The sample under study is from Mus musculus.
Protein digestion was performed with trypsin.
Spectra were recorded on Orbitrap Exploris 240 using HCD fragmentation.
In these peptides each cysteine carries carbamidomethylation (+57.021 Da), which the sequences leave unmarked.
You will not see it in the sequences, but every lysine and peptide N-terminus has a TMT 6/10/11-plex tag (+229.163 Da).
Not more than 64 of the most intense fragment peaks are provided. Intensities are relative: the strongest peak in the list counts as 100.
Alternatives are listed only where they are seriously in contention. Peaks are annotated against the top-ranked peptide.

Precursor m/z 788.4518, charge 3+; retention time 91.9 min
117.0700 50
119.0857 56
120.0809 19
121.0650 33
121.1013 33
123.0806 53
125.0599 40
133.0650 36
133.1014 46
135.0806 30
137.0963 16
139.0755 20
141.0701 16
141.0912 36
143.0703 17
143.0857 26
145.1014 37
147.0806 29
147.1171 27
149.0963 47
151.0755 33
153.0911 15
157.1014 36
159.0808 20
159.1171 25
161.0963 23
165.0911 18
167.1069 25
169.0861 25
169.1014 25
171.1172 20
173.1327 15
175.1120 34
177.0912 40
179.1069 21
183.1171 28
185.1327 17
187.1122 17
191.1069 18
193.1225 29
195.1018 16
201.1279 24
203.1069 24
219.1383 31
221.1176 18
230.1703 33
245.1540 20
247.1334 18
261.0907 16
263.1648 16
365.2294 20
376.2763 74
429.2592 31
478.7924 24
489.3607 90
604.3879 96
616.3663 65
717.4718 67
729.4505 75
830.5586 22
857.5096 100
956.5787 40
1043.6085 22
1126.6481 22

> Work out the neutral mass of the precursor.
That works out to 2362.334 Da: (m/z − 1.00728) × 3.

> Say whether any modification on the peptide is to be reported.
No, none.

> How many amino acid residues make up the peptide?
16 residues long.

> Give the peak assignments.
y1 +K = 376.28; y2 +L = 489.36; y3 +D = 604.39; y4 +L = 717.47; y5 +L = 830.56; b3 +VTW = 616.37; b4 +I = 729.45; b5 +Q = 857.51; b6 +V = 956.58; b7 +S = 1043.61; b8-H2O = 1126.65; whole tag = 230.17

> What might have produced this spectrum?
VTWIQVSTMEELLDLK
Reliability: confident, 99%
Runners-up: none in contention

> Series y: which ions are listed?
y1, y2, y3, y4 and y5.

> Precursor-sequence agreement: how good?
The theoretical value, m/z 788.4481, yields a relative error of +4.7 ppm.